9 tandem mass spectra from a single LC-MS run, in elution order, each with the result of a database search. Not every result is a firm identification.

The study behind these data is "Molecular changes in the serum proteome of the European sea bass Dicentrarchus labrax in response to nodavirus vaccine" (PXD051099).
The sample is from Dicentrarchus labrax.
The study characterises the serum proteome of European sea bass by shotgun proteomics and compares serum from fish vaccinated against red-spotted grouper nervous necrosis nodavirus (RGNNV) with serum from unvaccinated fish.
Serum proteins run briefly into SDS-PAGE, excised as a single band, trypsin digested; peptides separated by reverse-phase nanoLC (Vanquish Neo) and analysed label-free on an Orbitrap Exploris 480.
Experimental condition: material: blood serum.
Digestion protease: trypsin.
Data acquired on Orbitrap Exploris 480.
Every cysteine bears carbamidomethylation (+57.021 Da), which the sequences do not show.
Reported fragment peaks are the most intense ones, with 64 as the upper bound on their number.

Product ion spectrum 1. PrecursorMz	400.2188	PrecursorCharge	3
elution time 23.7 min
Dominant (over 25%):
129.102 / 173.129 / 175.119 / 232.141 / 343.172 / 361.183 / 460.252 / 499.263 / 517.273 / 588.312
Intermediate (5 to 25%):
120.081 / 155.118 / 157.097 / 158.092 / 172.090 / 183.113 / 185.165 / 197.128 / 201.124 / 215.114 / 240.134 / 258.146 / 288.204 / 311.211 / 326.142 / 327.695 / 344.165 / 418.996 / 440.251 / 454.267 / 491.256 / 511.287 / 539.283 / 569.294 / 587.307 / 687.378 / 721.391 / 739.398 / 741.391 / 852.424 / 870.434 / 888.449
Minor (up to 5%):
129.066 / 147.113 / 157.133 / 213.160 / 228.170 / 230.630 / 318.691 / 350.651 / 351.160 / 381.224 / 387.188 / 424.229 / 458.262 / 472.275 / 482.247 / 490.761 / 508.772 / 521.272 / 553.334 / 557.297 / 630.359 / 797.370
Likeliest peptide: TVKEE(-18.01)LGVEGR, probability 0.80; else T(-18.01)VKEELGVEGR, probability 0.05
Assigned peaks (top candidate):
  129.102 internal-GV-28
  157.097 internal-GV
  158.092 y1-17
  172.090 y3-18^2
  173.129 a2
  175.119 y1
  183.113 b2-18
  201.124 b2
  215.114 y2-17
  228.170 internal-VK
  230.630 y4^2
  232.141 y2
  240.134 internal-KE-18
  258.146 internal-KE
  311.211 b3-18
  343.172 y3-18
  361.183 y3
  440.251 b4-18
  458.262 b4
  460.252 y4
  490.761 y9-18^2
  491.256 y9-17^2
  499.263 y5-18
  517.273 y5
  569.294 b5
  630.359 y6
  721.391 b7-18
  739.398 b7
  741.391 y7
  852.424 y8-18
  870.434 y8

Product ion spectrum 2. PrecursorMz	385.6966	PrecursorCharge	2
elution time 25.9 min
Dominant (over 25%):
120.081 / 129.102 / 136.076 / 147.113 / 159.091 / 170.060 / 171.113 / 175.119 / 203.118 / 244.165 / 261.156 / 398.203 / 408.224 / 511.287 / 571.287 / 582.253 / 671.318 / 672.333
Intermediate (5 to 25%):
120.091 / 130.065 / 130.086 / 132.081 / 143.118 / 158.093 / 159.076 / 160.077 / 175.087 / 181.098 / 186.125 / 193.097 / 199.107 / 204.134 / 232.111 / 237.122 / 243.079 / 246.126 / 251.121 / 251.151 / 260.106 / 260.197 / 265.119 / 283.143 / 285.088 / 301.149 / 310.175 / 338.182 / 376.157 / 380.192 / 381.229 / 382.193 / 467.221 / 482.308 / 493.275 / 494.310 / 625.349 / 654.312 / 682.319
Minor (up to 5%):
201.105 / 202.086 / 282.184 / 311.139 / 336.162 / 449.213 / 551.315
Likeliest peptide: VCLPN(-17.03)GK, probability 0.75; else something else, probability 0.25
Assigned peaks:
  129.102 y1-18
  130.086 y1-17
  147.113 y1
  186.125 y2-18
  204.134 y2
  232.111 a2
  260.106 b2
  301.149 y3
  336.162 y6^2
  380.192 y4-18
  398.203 y4
  511.287 y5
  671.318 y6

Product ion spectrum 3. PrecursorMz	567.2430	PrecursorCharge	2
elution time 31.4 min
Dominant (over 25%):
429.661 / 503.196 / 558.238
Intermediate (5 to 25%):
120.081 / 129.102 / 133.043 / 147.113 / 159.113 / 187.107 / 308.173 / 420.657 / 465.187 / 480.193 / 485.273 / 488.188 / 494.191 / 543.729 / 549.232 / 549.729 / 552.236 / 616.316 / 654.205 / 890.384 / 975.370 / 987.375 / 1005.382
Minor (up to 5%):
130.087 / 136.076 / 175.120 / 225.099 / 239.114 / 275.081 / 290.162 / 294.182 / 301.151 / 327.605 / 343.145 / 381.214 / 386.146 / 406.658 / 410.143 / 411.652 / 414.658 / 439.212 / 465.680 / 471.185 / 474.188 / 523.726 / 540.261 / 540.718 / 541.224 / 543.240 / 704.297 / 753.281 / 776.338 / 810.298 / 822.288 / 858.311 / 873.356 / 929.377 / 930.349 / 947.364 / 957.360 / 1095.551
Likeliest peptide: SVNEGEVSFK and a calcium ion in place of two protons (+37.947 Da), position not fixed by the fragments, probability 0.75; else something else, probability 0.25
Assigned peaks:
  120.081 imm. F
  129.102 y1-18
  130.087 y1-17
  147.113 y1
  159.113 a2
  187.107 b2
  294.182 y2
  301.151 b3
  381.214 y3
  465.187 y8-18^2
  465.680 y8-17^2
  523.726 y9^2
  558.238 precursor-18^2
  654.205 b6
  753.281 b7
  822.288 b8-18
  929.377 y8-18
  930.349 y8-17
  987.375 b9

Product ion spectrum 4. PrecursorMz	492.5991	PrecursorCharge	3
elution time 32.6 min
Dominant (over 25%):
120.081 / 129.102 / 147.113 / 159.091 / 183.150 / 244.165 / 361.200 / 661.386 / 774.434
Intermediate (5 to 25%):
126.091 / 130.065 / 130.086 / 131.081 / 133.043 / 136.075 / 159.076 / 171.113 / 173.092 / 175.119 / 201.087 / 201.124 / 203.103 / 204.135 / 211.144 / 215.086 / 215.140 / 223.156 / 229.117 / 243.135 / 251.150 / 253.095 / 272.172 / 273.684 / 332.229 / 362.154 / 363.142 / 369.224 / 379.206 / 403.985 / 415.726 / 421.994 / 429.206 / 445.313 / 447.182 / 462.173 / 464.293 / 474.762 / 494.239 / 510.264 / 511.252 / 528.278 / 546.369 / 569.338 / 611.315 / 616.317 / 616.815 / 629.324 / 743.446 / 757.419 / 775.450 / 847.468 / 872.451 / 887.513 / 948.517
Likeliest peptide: (+42.01)-KNSGVTWDTLKGK, probability 0.90
Backbone bonds with an ion: 10 of 12
Assigned peaks:
  129.102 y1-18
  130.086 y1-17
  147.113 y1
  159.091 imm. W
  171.113 b1
  204.135 y2
  223.156 y4^2
  273.684 y5^2
  332.229 y3
  415.726 y7-17^2
  429.206 b4
  445.313 y4
  474.762 y8^2
  510.264 b5-18
  511.252 b5-17
  528.278 b5
  611.315 b6-18
  629.324 b6
  661.386 y6
  847.468 y7
  948.517 y8

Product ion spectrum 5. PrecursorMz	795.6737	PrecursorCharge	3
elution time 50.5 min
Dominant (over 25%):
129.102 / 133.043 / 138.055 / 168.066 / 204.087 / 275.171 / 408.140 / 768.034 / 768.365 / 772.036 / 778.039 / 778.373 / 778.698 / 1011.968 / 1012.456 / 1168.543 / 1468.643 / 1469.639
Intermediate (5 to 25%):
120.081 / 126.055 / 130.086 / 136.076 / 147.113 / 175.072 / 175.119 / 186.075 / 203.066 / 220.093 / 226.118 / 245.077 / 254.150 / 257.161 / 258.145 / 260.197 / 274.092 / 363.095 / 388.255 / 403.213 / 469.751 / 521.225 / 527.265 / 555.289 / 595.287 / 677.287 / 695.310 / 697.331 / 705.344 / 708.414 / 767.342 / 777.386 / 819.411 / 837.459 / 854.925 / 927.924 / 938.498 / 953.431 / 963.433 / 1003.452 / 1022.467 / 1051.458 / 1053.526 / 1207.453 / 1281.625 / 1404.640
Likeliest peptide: SDCPAGSNKPW(+15.99)TDCNYLPMR, probability 0.35; else something else, probability 0.65
Assigned peaks:
  133.043 imm. C(cam)
  136.076 imm. Y
  175.072 a2
  175.119 y1
  203.066 b2
  363.095 b3
  403.213 y3
  677.287 y10-18^2
  927.924 y15^2
  953.431 y7
  963.433 y16^2
  1003.452 y17-17^2
  1011.968 y17^2
  1468.643 y11
  1469.639 y11 13C

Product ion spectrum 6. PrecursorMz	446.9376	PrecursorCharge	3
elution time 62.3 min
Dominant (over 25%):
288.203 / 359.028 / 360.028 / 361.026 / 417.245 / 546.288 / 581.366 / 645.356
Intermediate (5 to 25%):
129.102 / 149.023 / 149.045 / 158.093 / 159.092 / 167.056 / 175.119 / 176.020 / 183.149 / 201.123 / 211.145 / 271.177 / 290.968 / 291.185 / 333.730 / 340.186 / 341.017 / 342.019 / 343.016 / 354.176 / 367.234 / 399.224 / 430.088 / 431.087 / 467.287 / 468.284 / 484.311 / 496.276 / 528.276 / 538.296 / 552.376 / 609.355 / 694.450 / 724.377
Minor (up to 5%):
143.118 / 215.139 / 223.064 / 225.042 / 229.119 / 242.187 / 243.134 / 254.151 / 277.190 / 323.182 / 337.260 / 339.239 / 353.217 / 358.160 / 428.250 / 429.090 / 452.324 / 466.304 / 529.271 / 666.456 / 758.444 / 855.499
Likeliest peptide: VK(+14.02)LEPIVEELR, probability 0.80; else something else, probability 0.20
Assigned peaks:
  158.093 y1-17
  175.119 y1
  183.149 internal-PI-28
  201.123 internal-VE-28
  211.145 internal-PI
  215.139 internal-LE-28
  229.119 internal-VE
  242.187 b2
  243.134 internal-LE
  271.177 y2-17
  288.203 y2
  291.185 b5^2
  323.182 y5^2
  337.260 b3-18
  340.186 internal-LEP
  358.160 internal-VEE
  417.245 y3
  428.250 y7^2
  466.304 b4-18
  467.287 b4-17
  484.311 b4
  528.276 y4-18
  546.288 y4
  581.366 b5
  645.356 y5
  666.456 a6
  694.450 b6
  758.444 y6
  855.499 y7

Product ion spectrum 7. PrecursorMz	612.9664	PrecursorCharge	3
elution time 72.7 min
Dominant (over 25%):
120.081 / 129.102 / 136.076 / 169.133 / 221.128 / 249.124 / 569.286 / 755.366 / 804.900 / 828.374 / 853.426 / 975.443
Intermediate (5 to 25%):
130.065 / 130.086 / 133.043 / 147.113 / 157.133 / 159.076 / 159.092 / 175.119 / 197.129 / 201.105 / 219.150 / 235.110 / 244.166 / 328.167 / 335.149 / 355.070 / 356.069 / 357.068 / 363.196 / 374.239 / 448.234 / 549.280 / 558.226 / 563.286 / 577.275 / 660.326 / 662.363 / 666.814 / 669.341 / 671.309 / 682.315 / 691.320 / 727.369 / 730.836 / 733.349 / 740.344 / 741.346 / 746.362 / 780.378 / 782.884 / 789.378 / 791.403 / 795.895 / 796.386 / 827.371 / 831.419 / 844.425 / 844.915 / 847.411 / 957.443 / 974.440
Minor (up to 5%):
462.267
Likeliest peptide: MPVGDAITGNQILDQVK with a calcium ion in place of two protons (+37.947 Da) (unlocalised), probability 0.40; else something else, probability 0.60
Assigned peaks:
  129.102 y1-18
  130.086 y1-17
  147.113 y1
  201.105 a2
  328.167 b3
  374.239 y3
  569.286 y16^3
  577.275 y10^2
  669.341 y12^2
  746.362 y14-18^2
  755.366 y14^2
  795.895 y15-18^2
  796.386 y15-17^2
  804.900 y15^2
  844.425 y16-18^2
  844.915 y16-17^2
  853.426 y16^2

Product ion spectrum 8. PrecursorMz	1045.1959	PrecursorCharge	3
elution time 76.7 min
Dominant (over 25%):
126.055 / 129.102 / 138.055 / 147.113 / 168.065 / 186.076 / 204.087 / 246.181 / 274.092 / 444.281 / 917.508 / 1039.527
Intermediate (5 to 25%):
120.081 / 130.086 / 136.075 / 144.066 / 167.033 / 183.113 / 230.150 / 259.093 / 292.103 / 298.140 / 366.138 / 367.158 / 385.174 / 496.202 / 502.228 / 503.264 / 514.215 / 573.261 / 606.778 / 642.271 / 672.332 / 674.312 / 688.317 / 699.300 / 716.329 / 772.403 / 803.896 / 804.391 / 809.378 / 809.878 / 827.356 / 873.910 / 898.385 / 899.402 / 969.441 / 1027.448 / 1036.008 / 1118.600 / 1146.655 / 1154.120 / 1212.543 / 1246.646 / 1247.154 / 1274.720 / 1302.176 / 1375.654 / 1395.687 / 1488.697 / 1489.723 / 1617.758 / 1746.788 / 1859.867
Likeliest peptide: (+26.02)-VGDSEQGQAAKDYIEELQTKPEFQAVVK, probability 0.80; else something else, probability 0.20
Assigned peaks:
  120.081 imm. F
  129.102 y1-18
  130.086 y1-17
  136.075 imm. Y
  147.113 y1
  183.113 b2
  230.150 internal-TK
  246.181 y2
  259.093 internal-EE
  298.140 b3
  367.158 b4-18
  385.174 b4
  496.202 b5-18
  502.228 internal-PEFQ
  514.215 b5
  606.778 b12^2
  642.271 b6
  688.317 b13^2
  699.300 b7
  809.378 b15^2
  809.878 b15^2 13C
  827.356 b8
  873.910 b16^2
  898.385 b9
  917.508 y8
  969.441 b10
  1039.527 precursor-17^3
  1118.600 y19^2
  1146.655 y10
  1154.120 y20^2
  1212.543 b12
  1246.646 y22^2
  1247.154 y22^2 13C
  1274.720 y11
  1302.176 y23-17^2
  1488.697 b14
  1617.758 b15
  1746.788 b16
  1859.867 b17

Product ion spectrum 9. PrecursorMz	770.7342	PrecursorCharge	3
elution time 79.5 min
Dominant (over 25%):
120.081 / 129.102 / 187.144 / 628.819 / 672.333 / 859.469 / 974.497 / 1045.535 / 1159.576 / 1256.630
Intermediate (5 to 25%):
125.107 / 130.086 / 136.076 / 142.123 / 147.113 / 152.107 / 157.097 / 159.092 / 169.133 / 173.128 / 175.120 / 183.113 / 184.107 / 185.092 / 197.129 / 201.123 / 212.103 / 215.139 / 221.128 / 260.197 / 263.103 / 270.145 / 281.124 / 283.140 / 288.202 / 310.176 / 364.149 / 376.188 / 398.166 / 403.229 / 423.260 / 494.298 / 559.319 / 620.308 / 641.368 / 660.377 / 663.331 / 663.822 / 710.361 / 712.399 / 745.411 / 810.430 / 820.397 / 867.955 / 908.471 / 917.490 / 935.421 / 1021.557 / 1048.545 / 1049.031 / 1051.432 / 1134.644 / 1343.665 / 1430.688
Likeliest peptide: LTFDVN(+0.98)QDNKLLYQEEVLK, probability 0.75; else LTFDVNQDN(+0.98)KLLYQEEVLK, probability 0.15; else LTFDVNQ(+0.98)DNKLLYQEEVLK, probability 0.10
Organism: Dicentrarchus labrax
Assigned peaks (top candidate):
  120.081 imm. F
  129.102 y1-18
  130.086 y1-17
  136.076 imm. Y
  147.113 y1
  187.144 a2
  197.129 b2-18
  215.139 b2
  260.197 y2
  364.149 internal-TFD
  559.319 y9-17^2
  745.411 y6
  810.430 y13^2
  867.955 y14^2
  908.471 y7
  917.490 y15^2
  1021.557 y8
  1048.545 y17^2
  1134.644 y9